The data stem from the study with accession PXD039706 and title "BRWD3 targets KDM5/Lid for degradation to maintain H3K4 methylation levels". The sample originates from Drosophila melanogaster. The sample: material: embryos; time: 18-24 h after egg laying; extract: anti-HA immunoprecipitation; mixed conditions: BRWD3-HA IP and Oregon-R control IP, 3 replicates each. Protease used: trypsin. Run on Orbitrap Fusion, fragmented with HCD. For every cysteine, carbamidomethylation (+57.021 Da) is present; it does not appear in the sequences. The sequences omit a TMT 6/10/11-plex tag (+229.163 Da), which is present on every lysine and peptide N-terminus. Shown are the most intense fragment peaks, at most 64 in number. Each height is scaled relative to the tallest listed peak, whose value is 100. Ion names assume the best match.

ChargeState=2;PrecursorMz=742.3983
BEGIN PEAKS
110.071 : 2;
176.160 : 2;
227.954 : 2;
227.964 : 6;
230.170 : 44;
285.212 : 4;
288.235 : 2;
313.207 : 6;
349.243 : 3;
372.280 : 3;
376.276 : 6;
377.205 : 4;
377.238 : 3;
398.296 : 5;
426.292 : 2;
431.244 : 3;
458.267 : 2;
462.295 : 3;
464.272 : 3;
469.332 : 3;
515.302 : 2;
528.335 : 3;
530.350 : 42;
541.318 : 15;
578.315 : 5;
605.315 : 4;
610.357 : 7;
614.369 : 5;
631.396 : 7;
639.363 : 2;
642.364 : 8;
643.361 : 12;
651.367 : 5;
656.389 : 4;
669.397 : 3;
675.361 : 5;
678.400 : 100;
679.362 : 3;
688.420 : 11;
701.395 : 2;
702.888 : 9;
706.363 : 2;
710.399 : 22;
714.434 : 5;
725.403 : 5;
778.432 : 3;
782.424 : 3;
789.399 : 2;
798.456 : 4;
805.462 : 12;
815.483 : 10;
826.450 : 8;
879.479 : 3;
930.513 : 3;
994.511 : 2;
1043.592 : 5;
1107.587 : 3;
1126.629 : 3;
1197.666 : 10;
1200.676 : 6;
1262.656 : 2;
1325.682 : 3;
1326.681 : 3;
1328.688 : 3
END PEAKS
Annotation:
* 376.276 = y1 +K
* 530.350 = y3 +PG
* 631.396 = y4 +T
* 778.432 = y5 +M(ox)
* 879.479 = y6 +T
* 994.511 = y7 +D
* 1107.587 = y8 +L
* 377.205 = b1 +M(ox)
* 605.315 = b3 +LD
* 706.363 = b4 +T
* 614.369 = y4-NH3
* 714.434 = y5-CH4SO
* 815.483 = y6-CH4SO
* 930.513 = y7-CH4SO
* 1043.592 = y8-CH4SO
* 426.292 = b2-CH4SO
* 541.318 = b3-CH4SO
* 642.364 = b4-CH4SO
* 789.399 = b5-CH4SO
* 462.295 = a2
* 710.399 = precursor-CH4SO²⁺
* 230.170 = intact tag
Suggested sequence: M(ox)LDTM(ox)TPGK
Posterior probability: 99%
Formula: C57[13C]8H112N12[15N]2O20S2
Theoretical neutral mass: 1482.7828 Da
Precursor error: -0.5 ppm
Matched intensity: 41%
Backbone bonds with an ion: 7 of 8
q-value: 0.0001
Measured neutral mass: 1482.782 Da
Residues whose order the peaks leave open: P7-G8